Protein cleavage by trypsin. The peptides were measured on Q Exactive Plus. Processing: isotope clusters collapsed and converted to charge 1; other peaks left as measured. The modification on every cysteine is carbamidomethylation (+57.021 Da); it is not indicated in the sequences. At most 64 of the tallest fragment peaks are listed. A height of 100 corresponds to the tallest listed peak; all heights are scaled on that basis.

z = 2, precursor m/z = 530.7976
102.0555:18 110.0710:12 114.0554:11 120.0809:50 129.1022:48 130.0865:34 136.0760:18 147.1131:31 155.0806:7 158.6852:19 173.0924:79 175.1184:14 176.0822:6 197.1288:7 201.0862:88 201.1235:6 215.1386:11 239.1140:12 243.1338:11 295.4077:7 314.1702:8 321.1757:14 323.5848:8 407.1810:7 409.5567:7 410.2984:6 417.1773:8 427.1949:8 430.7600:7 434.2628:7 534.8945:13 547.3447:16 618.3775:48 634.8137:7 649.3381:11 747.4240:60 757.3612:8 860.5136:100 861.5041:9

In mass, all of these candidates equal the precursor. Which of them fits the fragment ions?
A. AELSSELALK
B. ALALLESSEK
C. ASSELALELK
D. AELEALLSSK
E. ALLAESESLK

Answer: D

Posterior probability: 0.99
Labelled peaks: 102.0555 E immonium | 129.1022 y1-H2O | 130.0865 y1-NH3 | 147.1131 y1 | 173.0924 a2 | 201.0862 b2 | 201.1235 internal LS | 215.1386 internal EL-CO | 243.1338 internal EL | 314.1702 b3 | 321.1757 y3 | 430.7600 y8^2+ | 434.2628 y4 | 547.3447 y5 | 618.3775 y6 | 747.4240 y7 | 860.5136 y8